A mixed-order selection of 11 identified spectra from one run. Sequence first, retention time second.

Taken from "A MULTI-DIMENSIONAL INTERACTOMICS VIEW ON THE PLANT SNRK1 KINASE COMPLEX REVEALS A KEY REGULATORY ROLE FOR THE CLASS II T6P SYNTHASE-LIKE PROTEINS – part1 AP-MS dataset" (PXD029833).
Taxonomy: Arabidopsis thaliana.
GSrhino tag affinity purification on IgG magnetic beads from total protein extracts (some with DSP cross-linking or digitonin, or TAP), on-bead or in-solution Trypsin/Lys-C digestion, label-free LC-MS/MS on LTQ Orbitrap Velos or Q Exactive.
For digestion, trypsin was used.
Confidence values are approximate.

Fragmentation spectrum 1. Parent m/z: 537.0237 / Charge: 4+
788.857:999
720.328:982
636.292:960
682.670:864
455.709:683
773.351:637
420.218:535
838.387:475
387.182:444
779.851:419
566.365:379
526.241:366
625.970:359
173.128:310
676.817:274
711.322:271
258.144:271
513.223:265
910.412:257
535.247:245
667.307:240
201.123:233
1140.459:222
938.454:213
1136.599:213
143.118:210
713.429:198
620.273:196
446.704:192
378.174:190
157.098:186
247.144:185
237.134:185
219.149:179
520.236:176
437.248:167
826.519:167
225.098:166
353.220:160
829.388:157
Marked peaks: 157.098 b2, 173.128 internal LS-CO, 201.123 internal LS, 225.098 internal HS, 237.134 internal VH, 258.144 internal GLS, 378.174 y7-H2O^2, 387.182 y7^2, 420.218 y4, 437.248 internal SIVH, 446.704 y8-H2O^2, 455.709 y8^2, 513.223 y9^2, 526.241 y14^3, 535.247 y5, 620.273 y11^2, 625.970 y17^3, 636.292 y6, 676.817 y12^2, 682.670 y19^3, 711.322 y13-H2O^2, 720.328 y13^2, 773.351 y7, 779.851 y14-H2O^2, 788.857 y14^2, 829.388 y15-H2O^2, 838.387 y15^2, 910.412 y8, 938.454 y17^2, 1140.459 y10
Rank 1: VGLSIVHSLVDDHHTDSSAR, probability 99%
Eluted at 40.3 min

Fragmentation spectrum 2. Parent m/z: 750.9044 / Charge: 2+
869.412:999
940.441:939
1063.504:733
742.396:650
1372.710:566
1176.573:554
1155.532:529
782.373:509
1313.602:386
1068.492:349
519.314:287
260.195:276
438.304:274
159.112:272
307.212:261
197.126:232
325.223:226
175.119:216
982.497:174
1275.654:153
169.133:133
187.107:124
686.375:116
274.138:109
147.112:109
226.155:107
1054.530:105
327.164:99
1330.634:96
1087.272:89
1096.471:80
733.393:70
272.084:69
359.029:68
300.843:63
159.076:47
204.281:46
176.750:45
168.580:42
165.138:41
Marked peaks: 147.112 y1, 159.076 internal AS, 169.133 internal PV-CO, 197.126 internal PV, 226.155 b2, 260.195 y2, 307.212 b3-H2O, 325.223 b3, 438.304 b4, 519.314 y5, 742.396 parent-NH3^2, 982.497 b9, 1063.504 y10, 1176.573 y11, 1275.654 y12, 1372.710 y13
Rank 1: KPVLSNNNDASTLK, probability 99%
Eluted at 31.2 min

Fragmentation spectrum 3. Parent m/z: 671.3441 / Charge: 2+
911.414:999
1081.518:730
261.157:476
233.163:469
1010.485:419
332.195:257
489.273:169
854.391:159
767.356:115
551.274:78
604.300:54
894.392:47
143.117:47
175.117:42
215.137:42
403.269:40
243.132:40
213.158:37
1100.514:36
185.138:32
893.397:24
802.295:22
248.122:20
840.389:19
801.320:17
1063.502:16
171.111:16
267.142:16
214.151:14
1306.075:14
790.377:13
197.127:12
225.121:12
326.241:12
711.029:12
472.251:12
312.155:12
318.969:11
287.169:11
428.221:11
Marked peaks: 143.117 internal AV-CO, 171.111 internal AV, 175.117 y1, 233.163 a2, 261.157 b2, 332.195 b3, 472.251 y4-NH3, 489.273 y4, 604.300 y5, 767.356 y6, 854.391 y7, 893.397 y8-H2O, 894.392 y8-NH3, 911.414 y8, 1010.485 y9, 1063.502 y10-H2O, 1081.518 y10
Rank 1: FLAVGSYDNTVR, probability 99%
Eluted at 40.4 min

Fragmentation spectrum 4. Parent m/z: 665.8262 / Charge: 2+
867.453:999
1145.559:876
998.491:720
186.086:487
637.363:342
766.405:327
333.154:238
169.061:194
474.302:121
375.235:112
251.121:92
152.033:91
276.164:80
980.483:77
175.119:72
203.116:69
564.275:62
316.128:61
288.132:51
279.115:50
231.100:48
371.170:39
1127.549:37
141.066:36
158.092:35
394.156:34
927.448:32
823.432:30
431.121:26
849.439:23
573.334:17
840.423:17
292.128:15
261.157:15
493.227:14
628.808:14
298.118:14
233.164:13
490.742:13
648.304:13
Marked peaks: 158.092 a2, 169.061 b2-NH3, 175.119 y1, 186.086 b2, 251.121 internal FM-CO, 276.164 y2, 279.115 internal FM, 316.128 b3-NH3, 333.154 b3, 375.235 y3, 394.156 internal TEY, 474.302 y4, 490.742 y8-H2O^2, 493.227 internal TEYV, 564.275 y9-H2O^2, 637.363 y5, 766.405 y6, 849.439 y7-H2O, 867.453 y7, 980.483 y8-H2O, 998.491 y8, 1127.549 y9-H2O, 1145.559 y9
Rank 1: GQFMTEYVVTR, probability 99%
Eluted at 41.0 min

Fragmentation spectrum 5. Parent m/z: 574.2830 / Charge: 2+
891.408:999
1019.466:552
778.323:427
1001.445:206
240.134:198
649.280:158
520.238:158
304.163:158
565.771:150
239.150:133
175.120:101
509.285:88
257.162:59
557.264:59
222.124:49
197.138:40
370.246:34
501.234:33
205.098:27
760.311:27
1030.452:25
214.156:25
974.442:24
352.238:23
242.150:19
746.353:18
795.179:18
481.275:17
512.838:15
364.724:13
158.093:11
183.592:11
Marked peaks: 158.093 y1-NH3, 175.120 y1, 214.156 internal QI-CO, 239.150 b2-H2O, 240.134 b2-NH3, 242.150 internal QI, 257.162 b2, 304.163 y2, 352.238 b3-H2O, 370.246 b3, 481.275 b4-H2O, 501.234 y8-H2O^2, 520.238 y4, 565.771 parent-NH3^2, 649.280 y5, 760.311 y6-H2O, 778.323 y6, 891.408 y7, 1019.466 y8
Rank 1: KQIEESEER, probability 99%
Eluted at 26.3 min

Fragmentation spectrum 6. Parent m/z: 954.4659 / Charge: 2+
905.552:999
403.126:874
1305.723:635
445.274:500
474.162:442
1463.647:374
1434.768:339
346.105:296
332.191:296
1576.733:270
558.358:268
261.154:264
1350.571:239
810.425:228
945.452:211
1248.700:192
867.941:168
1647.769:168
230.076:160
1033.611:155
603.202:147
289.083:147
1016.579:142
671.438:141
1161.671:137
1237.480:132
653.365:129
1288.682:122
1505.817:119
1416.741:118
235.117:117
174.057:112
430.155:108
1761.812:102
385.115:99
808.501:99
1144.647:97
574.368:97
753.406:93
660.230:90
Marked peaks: 174.057 b1, 230.076 internal DGG, 235.117 internal PH, 261.154 y2, 289.083 b2, 332.191 y3, 346.105 b3, 385.115 b4-H2O, 403.126 b4, 445.274 y4, 474.162 b5, 558.358 y5, 574.368 internal PHLIL, 603.202 b6, 653.365 y12^2, 660.230 b7, 671.438 y6, 753.406 y14^2, 808.501 y7, 810.425 y16^2, 867.941 y17^2, 905.552 y8, 945.452 parent-H2O^2, 1016.579 y9-NH3, 1033.611 y9, 1144.647 y10-NH3, 1161.671 y10, 1237.480 b12, 1248.700 y11, 1288.682 y12-NH3, 1305.723 y12, 1350.571 b13, 1416.741 y13-H2O, 1434.768 y13, 1463.647 b14, 1576.733 b15, 1647.769 b16, 1761.812 b17
Rank 1: [Acetyl]-MDGGAEGSQQPHLILANK, probability 99%
Eluted at 40.9 min

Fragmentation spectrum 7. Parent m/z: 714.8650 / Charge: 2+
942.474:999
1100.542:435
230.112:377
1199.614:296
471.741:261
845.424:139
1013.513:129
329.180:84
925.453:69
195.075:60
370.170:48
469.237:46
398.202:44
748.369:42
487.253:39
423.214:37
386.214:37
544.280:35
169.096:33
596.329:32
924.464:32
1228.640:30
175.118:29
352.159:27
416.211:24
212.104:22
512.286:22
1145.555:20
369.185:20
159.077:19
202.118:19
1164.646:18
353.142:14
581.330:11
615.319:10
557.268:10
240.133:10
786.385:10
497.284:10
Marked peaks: 159.077 internal SA, 169.096 internal AP, 175.118 y1, 202.118 a2, 212.104 b2-H2O, 230.112 b2, 329.180 b3, 369.185 y3-NH3, 370.170 internal SAPN, 386.214 y3, 398.202 b4-H2O, 416.211 b4, 423.214 y8^2, 469.237 b5-H2O, 471.741 y9^2, 487.253 b5, 544.280 y5, 557.268 internal PPGFSA, 748.369 y7, 845.424 y8, 924.464 y9-H2O, 925.453 y9-NH3, 942.474 y9, 1013.513 y10, 1100.542 y11, 1199.614 y12
Rank 1: TQVSAPPGFSAPNR, probability 99%
Eluted at 37.3 min

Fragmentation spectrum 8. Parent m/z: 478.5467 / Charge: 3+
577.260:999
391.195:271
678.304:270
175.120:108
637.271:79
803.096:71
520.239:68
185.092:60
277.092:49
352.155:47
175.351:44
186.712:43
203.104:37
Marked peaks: 175.120 y1, 185.092 b2-H2O, 203.104 b2, 391.195 y3, 520.239 y4, 577.260 y5, 637.271 b6-H2O, 678.304 y6
Rank 1: TTNHSNTTGESER, probability 99%
Eluted at 24.5 min

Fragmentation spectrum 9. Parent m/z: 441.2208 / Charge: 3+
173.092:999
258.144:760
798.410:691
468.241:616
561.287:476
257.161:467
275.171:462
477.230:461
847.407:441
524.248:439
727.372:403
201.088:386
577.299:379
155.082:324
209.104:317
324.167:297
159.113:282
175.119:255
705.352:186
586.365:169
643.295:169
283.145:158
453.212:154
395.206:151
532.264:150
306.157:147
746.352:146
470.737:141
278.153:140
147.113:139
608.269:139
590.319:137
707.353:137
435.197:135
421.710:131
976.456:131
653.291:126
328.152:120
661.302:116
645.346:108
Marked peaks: 147.113 y1, 173.092 a2, 201.088 b2, 209.104 internal HA, 257.161 y2-H2O, 258.144 y2-NH3, 275.171 y2, 306.157 internal SVH-H2O, 324.167 internal SVH, 395.206 internal SVHA, 453.212 internal ESVH, 468.241 y8^2, 477.230 y4, 524.248 b5, 561.287 y10^2, 590.319 y5, 727.372 y6, 798.410 y7
Rank 1: AESVHAHISDQK, probability 99%
Eluted at 27.5 min

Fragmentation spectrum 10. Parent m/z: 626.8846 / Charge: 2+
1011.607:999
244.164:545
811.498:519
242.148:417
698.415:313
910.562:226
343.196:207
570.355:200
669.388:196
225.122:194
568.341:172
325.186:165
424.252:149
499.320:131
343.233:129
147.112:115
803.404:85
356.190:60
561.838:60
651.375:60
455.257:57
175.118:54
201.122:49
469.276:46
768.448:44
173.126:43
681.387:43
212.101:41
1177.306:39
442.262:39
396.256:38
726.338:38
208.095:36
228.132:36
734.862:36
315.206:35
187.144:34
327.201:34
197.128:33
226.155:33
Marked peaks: 147.112 y1, 173.126 internal TV-CO, 197.128 internal VP, 201.122 internal TV, 225.122 b2-NH3, 226.155 y2-H2O, 228.132 internal AGV, 242.148 b2, 244.164 y2, 315.206 a3, 325.186 b3-H2O, 327.201 internal AGVV, 343.196 b3, 343.233 y3, 356.190 internal QAGV, 424.252 b4-H2O, 442.262 b4, 499.320 y5, 570.355 y6, 681.387 y7-NH3, 698.415 y7, 811.498 y8, 910.562 y9, 1011.607 y10
Rank 1: IQTVIQAGVVPK, probability 99%
Eluted at 40.1 min

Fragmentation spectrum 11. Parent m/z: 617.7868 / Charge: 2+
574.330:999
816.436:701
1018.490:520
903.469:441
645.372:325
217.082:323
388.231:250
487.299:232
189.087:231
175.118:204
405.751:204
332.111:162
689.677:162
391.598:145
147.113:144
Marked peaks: 175.118 y1, 189.087 a2, 217.082 b2, 332.111 b3, 388.231 y4, 487.299 y5, 574.330 y6, 645.372 y7, 816.436 y9, 903.469 y10, 1018.490 y11
Rank 1: SEDSGNASVAAAR, probability 99%
Eluted at 28.3 min